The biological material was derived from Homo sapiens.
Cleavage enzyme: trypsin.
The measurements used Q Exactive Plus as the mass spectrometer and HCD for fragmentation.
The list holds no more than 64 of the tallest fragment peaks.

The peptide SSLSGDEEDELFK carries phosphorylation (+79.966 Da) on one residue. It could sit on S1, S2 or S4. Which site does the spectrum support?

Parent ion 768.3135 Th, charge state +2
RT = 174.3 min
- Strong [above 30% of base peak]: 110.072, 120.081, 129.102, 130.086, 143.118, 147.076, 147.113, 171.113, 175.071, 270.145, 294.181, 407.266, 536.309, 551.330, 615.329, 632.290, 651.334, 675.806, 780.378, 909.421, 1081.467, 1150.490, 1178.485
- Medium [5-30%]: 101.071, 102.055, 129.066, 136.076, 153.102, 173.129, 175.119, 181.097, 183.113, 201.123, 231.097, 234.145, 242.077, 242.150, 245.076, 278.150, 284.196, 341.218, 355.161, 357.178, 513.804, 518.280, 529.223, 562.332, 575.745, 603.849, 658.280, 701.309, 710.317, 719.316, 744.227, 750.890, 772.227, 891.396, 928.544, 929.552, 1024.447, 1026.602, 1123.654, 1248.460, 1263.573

Answer: S4 (SSLS[Phospho]GDEEDELFK). The ions b2 at 175.071 and y10 at 1248.460 fit S4 and not S2. The signal assigned to b2 at 175.071 and y10 at 1248.460 is compatible with S4 and not with S1.

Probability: 99%
Marked peaks: 147.113 (y1 +K) | 294.181 (y2 +F) | 407.266 (y3 +L) | 536.309 (y4 +E) | 651.334 (y5 +D) | 780.378 (y6 +E) | 909.421 (y7 +E) | 1024.447 (y8 +D) | 1081.467 (y9 +G) | 1248.460 (y10 +S[Phospho]) | 175.071 (b2 +SS) | 129.102 (y1-H2O) | 130.086 (y1-NH3) | 1150.490 (y10-H3PO4) | 575.745 (y10-H3PO4++) | 1263.573 (y11-H3PO4) | 632.290 (y11-H3PO4++) | 675.806 (y12-H3PO4++) | 270.145 (b3-H2O) | 357.178 (b4-H3PO4) | 529.223 (b6-H3PO4) | 147.076 (a2) | 719.316 (precursor-H3PO4++) | 173.129 (internal SL-CO) | 183.113 (internal SL-H2O) | 201.123 (internal SL) | 245.076 (internal DE) | 102.055 (E immonium) | 120.081 (F immonium)